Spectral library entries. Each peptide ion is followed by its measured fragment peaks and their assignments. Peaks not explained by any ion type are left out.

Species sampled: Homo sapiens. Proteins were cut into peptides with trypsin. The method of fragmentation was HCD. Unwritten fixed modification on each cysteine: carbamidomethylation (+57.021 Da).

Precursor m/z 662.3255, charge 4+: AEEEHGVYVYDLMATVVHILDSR
136.076, 77 Y immonium; 173.092, 12 a2; 173.129, 13 internal-TV-CO
175.119, 13 y1; 201.124, 28 internal-TV; 229.118, 14 internal-DL
262.151, 100 y2; 279.098, 28 internal-YD; 370.706, 14 y6(2+)
490.263, 17 y4; 520.302, 11 y9(2+); 555.818, 20 y10(2+)
603.348, 28 y5; 621.338, 23 y11(2+); 653.252, 14 b6
677.881, 9 y12(2+); 740.406, 58 y6; 752.318, 37 b7
839.475, 45 y7; 915.384, 61 b8; 938.544, 20 y8
1014.455, 38 b9; 1039.589, 22 y9; 1110.627, 19 y10
1292.552, 18 b11
Confidence: 0.99

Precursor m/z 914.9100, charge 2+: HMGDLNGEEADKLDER
175.119, 39 y1; 241.112, 11 a2; 269.107, 61 b2
304.162, 100 y2; 441.154, 22 b4; 554.237, 11 b5
660.370, 36 y5; 668.283, 12 b6; 846.396, 24 y15(2+)
854.349, 15 b8; 905.905, 23 p-H2O(2+); 906.401, 48 p-NH3(2+)
975.472, 12 y8; 1161.539, 21 y10; 1169.455, 22 b11
1275.578, 15 y11; 1388.674, 21 y12; 1525.671, 25 b14
1560.717, 42 y14; 1691.770, 13 y15
Confidence: 0.99